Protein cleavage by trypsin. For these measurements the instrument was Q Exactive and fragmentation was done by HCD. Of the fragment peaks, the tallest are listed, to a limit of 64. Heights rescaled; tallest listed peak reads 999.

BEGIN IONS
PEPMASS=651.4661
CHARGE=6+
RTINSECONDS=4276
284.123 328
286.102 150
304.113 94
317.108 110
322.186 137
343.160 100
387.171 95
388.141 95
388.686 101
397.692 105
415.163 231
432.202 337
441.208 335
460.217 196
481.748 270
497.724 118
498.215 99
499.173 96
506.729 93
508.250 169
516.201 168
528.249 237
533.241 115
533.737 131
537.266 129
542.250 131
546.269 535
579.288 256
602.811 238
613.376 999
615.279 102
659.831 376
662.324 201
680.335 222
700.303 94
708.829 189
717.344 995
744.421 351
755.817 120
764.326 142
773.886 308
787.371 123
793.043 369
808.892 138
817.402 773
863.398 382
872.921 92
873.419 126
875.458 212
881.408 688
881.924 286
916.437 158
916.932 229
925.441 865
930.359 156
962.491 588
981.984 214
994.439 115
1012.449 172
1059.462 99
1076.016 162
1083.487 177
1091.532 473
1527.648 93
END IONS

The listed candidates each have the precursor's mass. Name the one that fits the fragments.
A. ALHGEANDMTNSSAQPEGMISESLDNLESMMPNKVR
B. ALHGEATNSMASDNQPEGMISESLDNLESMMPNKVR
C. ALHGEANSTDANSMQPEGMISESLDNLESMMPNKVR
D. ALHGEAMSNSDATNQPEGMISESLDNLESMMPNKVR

ALHGEATNSMASDNQPEGMISESLDNLESMMPNKVR, option B. b and y ions that find a matching peak: 23 for A, 31 for B, 25 for C and 23 for D.

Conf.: firm
Peak annotations:
| m/z | ion |
|---|---|
| 613.38 | y5 |
| 744.42 | y6 +M |
| 875.46 | y7 +M |
| 962.49 | y8 +S |
| 481.75 | y8^2 |
| 1091.53 | y9 +E |
| 546.27 | y9^2 |
| 602.81 | y10^2 +L |
| 659.83 | y11^2 +N |
| 717.34 | y12^2 +D |
| 773.89 | y13^2 +L |
| 817.40 | y14^2 +S |
| 881.92 | y15^2 +E |
| 925.44 | y16^2 +S |
| 981.98 | y17^2 +I |
| 1076.02 | y19^2 +GM |
| 793.04 | y21^3 +PE |
| 322.19 | b3 +ALH |
| 508.25 | b5 +GE |
| 579.29 | b6 +A |
| 680.34 | b7 +T |
| 397.69 | b8^2 +N |
| 881.41 | b9 +S |
| 441.21 | b9^2 |
| 1012.45 | b10 +M |
| 506.73 | b10^2 |
| 1083.49 | b11 +A |
| 542.25 | b11^2 |
| 700.30 | b14^2 +SDN |
| 1527.65 | b15 +Q |
| 764.33 | b15^2 |
| 537.27 | y9-H2O^2 |
| 708.83 | y12-NH3^2 |
| 808.89 | y14-NH3^2 |
| 872.92 | y15-H2O^2 |
| 873.42 | y15-NH3^2 |
| 916.44 | y16-H2O^2 |
| 916.93 | y16-NH3^2 |
| 662.32 | b7-H2O |
| 388.69 | b8-H2O^2 |
| 863.40 | b9-H2O |
| 432.20 | b9-H2O^2 |
| 994.44 | b10-H2O |
| 497.72 | b10-H2O^2 |
| 498.22 | b10-NH3^2 |
| 533.24 | b11-H2O^2 |
| 533.74 | b11-NH3^2 |
| 755.82 | b15-NH3^2 |
| 284.12 | int PEG |
| 286.10 | int SES-H2O |
| 304.11 | int SES |
| 317.11 | int SDN |
| 343.16 | int LDN |
| 415.16 | int PEGM |
| 528.25 | int PEGMI |
| 615.28 | int PEGMIS |